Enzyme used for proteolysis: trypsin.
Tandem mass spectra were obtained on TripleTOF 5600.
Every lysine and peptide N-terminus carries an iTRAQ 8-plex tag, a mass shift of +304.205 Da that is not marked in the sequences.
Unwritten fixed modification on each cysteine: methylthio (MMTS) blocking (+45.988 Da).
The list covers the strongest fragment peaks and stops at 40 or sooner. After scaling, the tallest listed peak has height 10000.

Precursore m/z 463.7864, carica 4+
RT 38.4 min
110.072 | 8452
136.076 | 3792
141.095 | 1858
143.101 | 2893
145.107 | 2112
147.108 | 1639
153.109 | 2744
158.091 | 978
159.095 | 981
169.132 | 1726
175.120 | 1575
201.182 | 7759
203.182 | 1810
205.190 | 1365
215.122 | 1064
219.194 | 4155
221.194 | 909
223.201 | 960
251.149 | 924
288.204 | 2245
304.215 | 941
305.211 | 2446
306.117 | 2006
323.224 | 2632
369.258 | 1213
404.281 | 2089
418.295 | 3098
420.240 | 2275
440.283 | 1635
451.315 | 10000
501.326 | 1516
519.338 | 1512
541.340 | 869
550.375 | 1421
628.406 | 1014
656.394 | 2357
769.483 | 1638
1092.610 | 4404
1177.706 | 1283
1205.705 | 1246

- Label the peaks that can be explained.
  451.32 y1, 550.38 y2, 418.30 b1, 519.34 b2, 656.39 b3, 769.48 b4, 1092.61 b7, 1205.71 b8, 501.33 b2-H2O, 628.41 a3, 110.07 H immonium, 305.21 cleaved tag

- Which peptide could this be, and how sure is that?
  LTHLHEGLPVK
Conf.: 0.99

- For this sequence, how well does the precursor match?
  The computed m/z is 463.7871; the error is therefore -1.4 ppm.

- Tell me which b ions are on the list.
  b1, b2, b3, b4, b7 and b8.

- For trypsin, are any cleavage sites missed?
  Missed cleavages: none.

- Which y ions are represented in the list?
  y1 and y2.